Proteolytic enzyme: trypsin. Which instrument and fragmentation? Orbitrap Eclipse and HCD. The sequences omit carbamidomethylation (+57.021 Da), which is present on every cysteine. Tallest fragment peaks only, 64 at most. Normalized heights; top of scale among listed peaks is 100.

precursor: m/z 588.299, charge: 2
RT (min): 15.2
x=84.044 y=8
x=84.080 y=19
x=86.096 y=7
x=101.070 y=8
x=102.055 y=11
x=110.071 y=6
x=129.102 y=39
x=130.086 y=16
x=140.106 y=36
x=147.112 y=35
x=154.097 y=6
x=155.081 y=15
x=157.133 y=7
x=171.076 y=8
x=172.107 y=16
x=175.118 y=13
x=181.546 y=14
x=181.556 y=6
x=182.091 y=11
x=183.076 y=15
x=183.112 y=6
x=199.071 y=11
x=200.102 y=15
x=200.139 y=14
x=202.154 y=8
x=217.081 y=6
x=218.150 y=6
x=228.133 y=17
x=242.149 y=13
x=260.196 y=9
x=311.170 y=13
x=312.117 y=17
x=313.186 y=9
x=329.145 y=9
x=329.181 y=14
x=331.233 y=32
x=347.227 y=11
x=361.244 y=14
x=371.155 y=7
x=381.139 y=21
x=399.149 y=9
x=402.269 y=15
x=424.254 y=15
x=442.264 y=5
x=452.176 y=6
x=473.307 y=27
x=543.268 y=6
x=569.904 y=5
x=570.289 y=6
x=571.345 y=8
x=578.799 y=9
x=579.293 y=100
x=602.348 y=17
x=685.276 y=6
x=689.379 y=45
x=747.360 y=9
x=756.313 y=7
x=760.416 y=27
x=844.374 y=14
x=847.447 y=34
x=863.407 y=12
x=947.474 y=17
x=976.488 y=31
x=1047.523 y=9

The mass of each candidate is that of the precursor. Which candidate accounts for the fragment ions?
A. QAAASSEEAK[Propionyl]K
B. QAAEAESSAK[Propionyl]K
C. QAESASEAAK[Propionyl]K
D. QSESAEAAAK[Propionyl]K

The answer is QAESASEAAK[Propionyl]K, option C.

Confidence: very likely, 90%
Peak assignments:
147.112 → y1
331.233 → y2
402.269 → y3
473.307 → y4
602.348 → y5
689.379 → y6
760.416 → y7
847.447 → y8
976.488 → y9
1047.523 → y10
200.102 → b2
329.145 → b3
129.102 → y1-H2O
130.086 → y1-NH3
182.091 → b2-H2O
183.076 → b2-NH3
312.117 → b3-NH3
399.149 → b4-NH3
685.276 → b7-H2O
756.313 → b8-H2O
101.070 → a1
172.107 → a2
579.293 → prec-H2O^2
199.071 → internal ES-H2O
217.081 → internal ES
84.044 → immonium E-H2O
84.080 → immonium K-NH3
102.055 → immonium E